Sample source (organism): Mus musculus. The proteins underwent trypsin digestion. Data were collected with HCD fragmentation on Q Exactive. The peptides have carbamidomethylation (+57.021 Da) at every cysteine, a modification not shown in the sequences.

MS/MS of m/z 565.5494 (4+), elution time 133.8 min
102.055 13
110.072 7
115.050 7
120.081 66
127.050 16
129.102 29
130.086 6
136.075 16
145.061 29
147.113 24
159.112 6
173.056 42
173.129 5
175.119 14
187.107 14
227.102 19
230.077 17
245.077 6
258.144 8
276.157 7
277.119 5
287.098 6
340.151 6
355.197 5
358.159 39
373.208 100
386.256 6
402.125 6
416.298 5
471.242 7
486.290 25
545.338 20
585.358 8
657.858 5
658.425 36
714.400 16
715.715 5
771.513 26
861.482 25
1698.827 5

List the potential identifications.
DGGGDVAFVKHTTIFEVLPEK [99%]

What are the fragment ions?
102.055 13 imm E
110.072 7 imm H
115.050 7 GG internal
120.081 66 imm F
127.050 16 ?
129.102 29 y1-18
130.086 6 y1-17
136.075 16 ?
145.061 29 a2
147.113 24 y1
159.112 6 ?
173.056 42 b2
173.129 5 ?
175.119 14 ?
187.107 14 y3^2+
227.102 19 PE internal
230.077 17 b3
245.077 6 ?
258.144 8 y2-18
276.157 7 y2
277.119 5 FE internal
287.098 6 b4
340.151 6 ?
355.197 5 y3-18
358.159 39 ?
373.208 100 y3
386.256 6 ?
402.125 6 b5
416.298 5 ?
471.242 7 ?
486.290 25 y4
545.338 20 ?
585.358 8 y5
657.858 5 ?
658.425 36 ?
714.400 16 y6
715.715 5 ?
771.513 26 ?
861.482 25 y7
1698.827 5 ?

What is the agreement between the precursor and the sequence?
The error is +4.5 ppm relative to the theoretical m/z of 565.5469.